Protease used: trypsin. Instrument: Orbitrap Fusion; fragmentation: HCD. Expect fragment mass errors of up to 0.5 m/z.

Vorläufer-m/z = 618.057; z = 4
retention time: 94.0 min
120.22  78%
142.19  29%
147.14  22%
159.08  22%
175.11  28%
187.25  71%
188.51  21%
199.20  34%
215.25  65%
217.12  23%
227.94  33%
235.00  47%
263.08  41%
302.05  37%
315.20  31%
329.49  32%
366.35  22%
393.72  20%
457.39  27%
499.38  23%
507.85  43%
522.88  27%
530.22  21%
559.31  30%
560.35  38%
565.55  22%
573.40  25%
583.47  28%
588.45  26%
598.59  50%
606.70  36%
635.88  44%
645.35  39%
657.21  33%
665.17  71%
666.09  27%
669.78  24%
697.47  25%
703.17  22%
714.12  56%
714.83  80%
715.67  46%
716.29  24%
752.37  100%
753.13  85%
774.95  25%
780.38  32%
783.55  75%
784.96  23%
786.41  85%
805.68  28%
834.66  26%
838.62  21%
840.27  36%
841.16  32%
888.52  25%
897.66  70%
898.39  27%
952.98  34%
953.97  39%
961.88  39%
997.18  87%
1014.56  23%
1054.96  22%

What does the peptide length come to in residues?
21 residues in total.

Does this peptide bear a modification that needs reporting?
No, none.

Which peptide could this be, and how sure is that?
ITDFAQDLHDALDGLERWPEK
Conf.: near certain, 99%

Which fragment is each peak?
120.22 (imm. F) | 147.14 (y1) | 159.08 (imm. W) | 187.25 (a2 or y3^2+) | 215.25 (b2) | 302.05 (a3) | 522.88 (y13^3+) | 530.22 (b5-18) | 559.31 (y4) | 560.35 (y14^3+) | 565.55 (y9^2+) | 657.21 (y11^2+) | 665.17 (y17^3+) | 697.47 (y5-18) | 714.83 (y12^2+) | 783.55 (y13^2+) | 786.41 (y20^3+) | 840.27 (y14^2+) | 888.52 (y15-18^2+) | 897.66 (y15^2+) | 961.88 (y16^2+) | 997.18 (y17^2+) | 1014.56 (y8)

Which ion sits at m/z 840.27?
m/z 840.27 = y14^2+; the last 14 residues (LHDALDGLERWPEK), charge 2+.

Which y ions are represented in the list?
y1, y4, y8, y9, y11, y12, y13, y14, y15, y16, y17 and y20.